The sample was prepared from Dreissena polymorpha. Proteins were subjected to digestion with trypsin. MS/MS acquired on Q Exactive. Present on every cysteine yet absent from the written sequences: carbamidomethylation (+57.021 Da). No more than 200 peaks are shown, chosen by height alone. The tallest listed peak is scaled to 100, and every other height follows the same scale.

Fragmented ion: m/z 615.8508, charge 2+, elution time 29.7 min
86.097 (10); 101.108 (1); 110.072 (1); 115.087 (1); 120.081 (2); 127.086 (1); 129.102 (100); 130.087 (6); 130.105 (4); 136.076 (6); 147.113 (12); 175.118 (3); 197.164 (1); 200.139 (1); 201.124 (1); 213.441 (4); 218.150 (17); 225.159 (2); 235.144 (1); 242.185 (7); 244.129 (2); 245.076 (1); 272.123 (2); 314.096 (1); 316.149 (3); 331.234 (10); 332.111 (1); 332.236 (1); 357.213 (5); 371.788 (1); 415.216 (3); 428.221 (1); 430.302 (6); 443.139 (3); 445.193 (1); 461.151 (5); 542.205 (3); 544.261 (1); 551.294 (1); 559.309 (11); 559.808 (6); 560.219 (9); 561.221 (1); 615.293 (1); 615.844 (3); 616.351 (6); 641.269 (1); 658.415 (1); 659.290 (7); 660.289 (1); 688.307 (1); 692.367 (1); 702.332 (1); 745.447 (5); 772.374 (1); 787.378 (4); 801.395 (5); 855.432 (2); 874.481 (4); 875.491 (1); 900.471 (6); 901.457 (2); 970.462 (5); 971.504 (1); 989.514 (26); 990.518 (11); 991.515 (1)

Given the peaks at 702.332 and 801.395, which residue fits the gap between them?
The step is 99.063; valine (V) has residue mass 99.068 and matches it.

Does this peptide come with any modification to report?
No, nothing to report.

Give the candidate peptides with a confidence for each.
LKDESEVVIAK
Certainty: confident
Not ruled out: none

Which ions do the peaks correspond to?
y1-H2O: 129.102
y9: 989.514
y2: 218.150
y1: 147.113
y9 iso1: 990.518
y10²⁺: 559.309
imm. L/I: 86.097
y3: 331.234
b2: 242.185
y1-NH3: 130.087
b8: 900.471
y10²⁺ iso1: 559.808
y4: 430.302
b3: 357.213
y7: 745.447
int. DESE: 461.151
b7: 801.395
y8: 874.481
y1-H2O iso1: 130.105
int. SEV: 316.149
int. SEVV: 415.216
b2-NH3: 225.159
int. KD: 244.129
y2-H2O: 200.139
y8 iso1: 875.491
int. DES-H2O: 314.096
y9 iso2: 991.515
imm. K: 101.108
b6: 702.332
y6: 658.415
y9-H2O: 971.504
int. DE: 245.076
y3 iso1: 332.236
int. ESEV: 445.193
y2-NH3: 201.124
int. DES: 332.111